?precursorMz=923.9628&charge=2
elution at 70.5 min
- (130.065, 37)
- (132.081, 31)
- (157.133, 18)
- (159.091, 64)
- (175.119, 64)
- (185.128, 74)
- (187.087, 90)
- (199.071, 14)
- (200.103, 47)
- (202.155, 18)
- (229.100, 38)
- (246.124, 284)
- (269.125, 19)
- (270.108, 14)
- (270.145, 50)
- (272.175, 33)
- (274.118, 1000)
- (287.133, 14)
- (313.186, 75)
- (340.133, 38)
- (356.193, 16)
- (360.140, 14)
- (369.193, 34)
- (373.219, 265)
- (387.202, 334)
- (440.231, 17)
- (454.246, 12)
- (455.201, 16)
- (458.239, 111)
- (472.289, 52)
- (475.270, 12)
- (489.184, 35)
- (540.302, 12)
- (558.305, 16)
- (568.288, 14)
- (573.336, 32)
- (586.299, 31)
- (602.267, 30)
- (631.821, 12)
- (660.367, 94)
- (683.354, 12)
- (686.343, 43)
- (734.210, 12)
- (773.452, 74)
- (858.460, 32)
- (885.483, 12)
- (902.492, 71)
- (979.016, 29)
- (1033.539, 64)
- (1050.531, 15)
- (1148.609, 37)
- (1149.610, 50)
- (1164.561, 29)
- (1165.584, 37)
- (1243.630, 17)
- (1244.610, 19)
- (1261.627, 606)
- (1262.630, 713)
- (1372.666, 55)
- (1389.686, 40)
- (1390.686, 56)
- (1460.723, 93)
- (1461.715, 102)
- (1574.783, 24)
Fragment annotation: 175.119 y1 +R, 373.219 y3 +PT, 472.289 y4 +V, 573.336 y5 +T, 660.367 y6 +S, 773.452 y7 +L, 902.492 y8 +E, 1033.539 y9 +M, 1261.627 y11 +PM, 1389.686 y12 +Q, 1460.723 y13 +A, 274.118 b2 +SW, 387.202 b3 +I, 458.239 b4 +A, 586.299 b5 +Q, 683.354 b6 +P, 356.193 y3-NH3, 1244.610 y11-NH3, 1372.666 y12-NH3, 686.343 y12-H2O++, 369.193 b3-H2O, 440.231 b4-H2O, 568.288 b5-H2O, 246.124 a2, 558.305 a5, 157.133 int(IA-CO), 185.128 int(IA), 200.103 int(AQ), 229.100 int(PM), 313.186 int(IAQ), 360.140 int(PMM), 489.184 int(PMME), 602.267 int(PMMEL), 159.091 immonium W, 1262.630 y11 iso1, 1390.686 y12 iso1, 1461.715 y13 iso1
Best hit: SWIAQPMMELSTVPTR [99%]
Mods: none; Chemical formula: C81H131N21O24S2; Monoisotopic mass: 1845.9117 Da; Share of listed intensity explained: 87%; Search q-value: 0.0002; From protein: Uncharacterized protein Rv2411c (Rv2411c, P9WLA9); Location: 427-442; Species: Mycobacterium tuberculosis; Precursor neutral mass: 1845.911 Da; Order not fixed by the main ion series: S1-W2, P14-T15

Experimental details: Origin (species): Mycobacterium tuberculosis TBR27. Conditions of this sample: material: inner membrane domain fraction; medium: Middlebrook 7H9 with OADC. enzyme=trypsin. The measurements were made on Q Exactive.